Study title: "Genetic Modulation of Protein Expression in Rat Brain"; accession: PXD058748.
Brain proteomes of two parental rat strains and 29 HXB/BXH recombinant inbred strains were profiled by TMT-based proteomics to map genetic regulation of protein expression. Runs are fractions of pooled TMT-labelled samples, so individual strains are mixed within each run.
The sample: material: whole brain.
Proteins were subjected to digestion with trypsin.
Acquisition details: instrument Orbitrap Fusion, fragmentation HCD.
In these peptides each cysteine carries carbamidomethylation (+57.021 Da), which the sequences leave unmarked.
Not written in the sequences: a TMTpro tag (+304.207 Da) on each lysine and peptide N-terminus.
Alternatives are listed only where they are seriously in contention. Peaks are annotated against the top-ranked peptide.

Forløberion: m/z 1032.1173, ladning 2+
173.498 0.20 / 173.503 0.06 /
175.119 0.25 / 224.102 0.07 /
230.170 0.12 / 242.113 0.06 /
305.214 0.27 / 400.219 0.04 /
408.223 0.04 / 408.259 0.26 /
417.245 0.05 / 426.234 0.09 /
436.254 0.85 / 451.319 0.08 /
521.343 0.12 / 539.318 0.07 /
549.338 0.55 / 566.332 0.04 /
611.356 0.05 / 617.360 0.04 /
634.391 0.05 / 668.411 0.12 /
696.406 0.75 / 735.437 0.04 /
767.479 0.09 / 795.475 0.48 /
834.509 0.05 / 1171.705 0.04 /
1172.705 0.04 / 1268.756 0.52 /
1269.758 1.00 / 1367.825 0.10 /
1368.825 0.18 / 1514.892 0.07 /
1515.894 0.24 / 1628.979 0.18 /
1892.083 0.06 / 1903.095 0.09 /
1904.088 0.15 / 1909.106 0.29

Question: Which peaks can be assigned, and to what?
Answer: 175.119 y1 +R, 417.245 y3 +LE, 617.360 y5 +TV, 1171.705 y11, 1268.756 y12 +P, 1367.825 y13 +V, 1514.892 y14 +F, 436.254 b1 +M, 549.338 b2 +I, 696.406 b3 +F, 795.475 b4 +V, 400.219 y3-NH3, 1628.979 b13-H2O, 408.259 a1, 521.343 a2, 668.411 a3, 767.479 a4, 224.102 internal PGS-H2O, 242.113 internal PGS, 426.234 internal PGSIA, 539.318 internal PGSIAL, 305.214 cleaved tag, 1172.705 y11 M+1

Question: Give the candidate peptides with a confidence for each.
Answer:
1. MIFVPGSIALLTVLER - firm

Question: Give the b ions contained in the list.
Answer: b1, b2, b3 and b4.